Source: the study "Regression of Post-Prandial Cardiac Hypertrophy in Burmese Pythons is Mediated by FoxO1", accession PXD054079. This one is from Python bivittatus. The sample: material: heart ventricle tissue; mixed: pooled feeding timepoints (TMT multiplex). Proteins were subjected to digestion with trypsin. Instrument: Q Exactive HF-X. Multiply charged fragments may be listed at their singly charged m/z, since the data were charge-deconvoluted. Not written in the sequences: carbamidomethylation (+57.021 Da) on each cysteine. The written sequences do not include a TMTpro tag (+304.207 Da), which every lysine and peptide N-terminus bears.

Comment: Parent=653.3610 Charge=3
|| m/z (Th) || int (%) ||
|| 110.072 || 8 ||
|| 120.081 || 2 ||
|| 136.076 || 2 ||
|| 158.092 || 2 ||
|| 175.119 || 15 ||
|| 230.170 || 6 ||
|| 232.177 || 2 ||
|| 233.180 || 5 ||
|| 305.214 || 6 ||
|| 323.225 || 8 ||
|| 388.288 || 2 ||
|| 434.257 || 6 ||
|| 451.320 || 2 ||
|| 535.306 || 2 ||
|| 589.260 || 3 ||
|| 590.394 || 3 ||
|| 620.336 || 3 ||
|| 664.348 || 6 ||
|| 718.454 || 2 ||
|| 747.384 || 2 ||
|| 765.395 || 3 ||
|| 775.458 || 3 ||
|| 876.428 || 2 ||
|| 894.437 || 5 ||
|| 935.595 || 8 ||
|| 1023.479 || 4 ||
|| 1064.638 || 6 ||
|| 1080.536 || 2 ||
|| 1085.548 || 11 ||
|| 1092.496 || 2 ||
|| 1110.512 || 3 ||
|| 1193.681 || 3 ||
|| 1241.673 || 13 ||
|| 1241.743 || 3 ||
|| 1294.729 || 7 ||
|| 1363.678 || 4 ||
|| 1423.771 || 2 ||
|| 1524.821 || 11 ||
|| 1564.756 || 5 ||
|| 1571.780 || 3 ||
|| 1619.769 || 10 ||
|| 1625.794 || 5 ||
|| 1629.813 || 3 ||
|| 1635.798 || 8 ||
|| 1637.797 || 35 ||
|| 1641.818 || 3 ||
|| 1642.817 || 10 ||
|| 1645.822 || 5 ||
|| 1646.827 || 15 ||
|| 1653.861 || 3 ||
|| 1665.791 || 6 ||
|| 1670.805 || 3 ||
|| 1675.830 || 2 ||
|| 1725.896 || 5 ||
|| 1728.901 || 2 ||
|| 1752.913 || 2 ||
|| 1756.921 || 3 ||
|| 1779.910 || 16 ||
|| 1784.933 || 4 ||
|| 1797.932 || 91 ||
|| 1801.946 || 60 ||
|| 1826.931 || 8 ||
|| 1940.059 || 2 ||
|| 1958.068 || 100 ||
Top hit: ETETEESLQKR
Assignment confidence: 99%
Modifications: only the fixed ones | Precursor error: -0.1 ppm | Share of listed intensity explained: 34% | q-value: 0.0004 | Neutral mass: 1957.061 Da | Stretches of unproven order: L8-K10
Interpreted peaks:
| m/z | ion |
|---|---|
| 158.092 | y1-NH3 |
| 175.119 | y1 |
| 305.214 | whole tag |
| 434.257 | b1 |
| 535.306 | b2 |
| 590.394 | y2-NH3 |
| 664.348 | b3 |
| 718.454 | y3-NH3 |
| 747.384 | b4-H2O |
| 765.395 | b4 |
| 876.428 | b5-H2O |
| 894.437 | b5 |
| 935.595 | y5 |
| 1023.479 | b6 |
| 1064.638 | y6 |
| 1092.496 | b7-H2O |
| 1110.512 | b7 |
| 1193.681 | y7 |
| 1294.729 | y8 |
| 1423.771 | y9 |
| 1524.821 | y10 |
| 1958.068 | precursor |